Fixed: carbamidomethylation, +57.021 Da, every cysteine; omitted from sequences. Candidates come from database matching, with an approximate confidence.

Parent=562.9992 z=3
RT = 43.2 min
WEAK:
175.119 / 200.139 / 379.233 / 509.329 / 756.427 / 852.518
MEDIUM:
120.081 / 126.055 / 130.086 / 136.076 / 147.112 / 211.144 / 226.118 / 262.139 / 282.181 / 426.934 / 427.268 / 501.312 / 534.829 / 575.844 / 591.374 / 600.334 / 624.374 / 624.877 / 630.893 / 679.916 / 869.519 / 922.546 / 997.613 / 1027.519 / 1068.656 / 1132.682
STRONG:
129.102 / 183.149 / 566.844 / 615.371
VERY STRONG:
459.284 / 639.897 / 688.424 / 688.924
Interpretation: [Gln->pyro-Glu]-QSLPPLAKLRPQIDK [very high, 99%]
Formula: C77H131N21O21; Calculated mass: 1685.9828 Da; Mass error: -4.2 ppm; Bonds covered: 9 of 14; Protein: Ras association domain-containing protein 8 (RASSF8, Q8NHQ8); Taxon: Homo sapiens; Stretches of unproven order: Q1-L3, L9-R10, P11-I13
Fragment annotation:
ion	m/z
y1-H2O	129.10
y1-NH3	130.09
y1	147.11
int LP-CO	183.15
int AK	200.14
int LP	211.14
int PQ	226.12
y2	262.14
int PLA	282.18
int PPLA	379.23
y12 3+	459.28
y9 2+	534.83
y10 2+	591.37
y5	600.33
y11-H2O 2+	630.89
y11 2+	639.90
y12-NH3 2+	679.92
y12 2+	688.42
y12 2+ iso1	688.92
y7	869.52
y8	997.61
y9	1068.66

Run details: The sample analysed here came from Homo sapiens. The proteins had been digested by trypsin. Fragmentation = HCD.